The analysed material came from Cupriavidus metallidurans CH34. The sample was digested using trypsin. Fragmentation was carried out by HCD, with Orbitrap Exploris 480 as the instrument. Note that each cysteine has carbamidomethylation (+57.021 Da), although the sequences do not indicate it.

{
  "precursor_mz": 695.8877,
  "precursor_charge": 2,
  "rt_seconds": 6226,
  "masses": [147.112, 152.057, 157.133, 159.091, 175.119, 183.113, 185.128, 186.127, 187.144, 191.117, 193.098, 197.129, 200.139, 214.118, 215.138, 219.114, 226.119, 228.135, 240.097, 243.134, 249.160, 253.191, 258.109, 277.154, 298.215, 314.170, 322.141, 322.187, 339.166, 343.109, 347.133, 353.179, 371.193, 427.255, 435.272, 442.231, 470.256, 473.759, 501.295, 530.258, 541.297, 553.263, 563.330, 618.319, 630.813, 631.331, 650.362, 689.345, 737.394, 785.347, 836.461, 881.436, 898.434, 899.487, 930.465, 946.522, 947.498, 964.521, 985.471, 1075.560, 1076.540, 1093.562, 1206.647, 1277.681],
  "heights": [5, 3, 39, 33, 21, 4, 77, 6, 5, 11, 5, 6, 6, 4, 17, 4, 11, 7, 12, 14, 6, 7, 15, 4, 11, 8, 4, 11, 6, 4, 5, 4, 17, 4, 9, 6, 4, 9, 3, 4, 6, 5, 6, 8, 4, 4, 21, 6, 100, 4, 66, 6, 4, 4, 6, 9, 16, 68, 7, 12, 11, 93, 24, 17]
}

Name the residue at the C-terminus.
It is arginine (R).

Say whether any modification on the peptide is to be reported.
The answer is no.

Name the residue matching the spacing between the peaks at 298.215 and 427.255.
The residue mass of glutamate (E) is 129.043, which matches the gap of 129.040.

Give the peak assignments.
  737.394 y6
  1093.562 y9
  185.128 b2
  964.521 y8
  836.461 y7
  157.133 a2
  1206.647 y10
  175.119 y1
  650.362 y5
  371.193 IEQ internal
  1277.681 y11
  215.138 IE-CO internal
  947.498 y8-NH3
  258.109 EQ internal
  243.134 IE internal
  1075.560 y9-H2O
  240.097 EQ-H2O internal
  322.187 y2
  298.215 b3
  1076.540 y9-NH3
  473.759 y8-H2O++
  435.272 y3
  314.170 AIE internal
  228.135 QV internal
  442.231 AIEQ internal
  200.139 QV-CO internal
  563.330 y4
  353.179 IEQ-H2O internal
  427.255 b4

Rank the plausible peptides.
IAIEQVSSQLFR
Estimated confidence: high, 99%

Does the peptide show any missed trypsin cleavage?
It has none.

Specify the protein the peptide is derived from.
Transcriptional regulator, TetR-family (Rmet_3608, Q1LH96), residues 14 to 25.

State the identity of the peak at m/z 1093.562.
The ion y9 gives the peak at m/z 1093.562; it corresponds to the last 9 residues (EQVSSQLFR), charge 1+.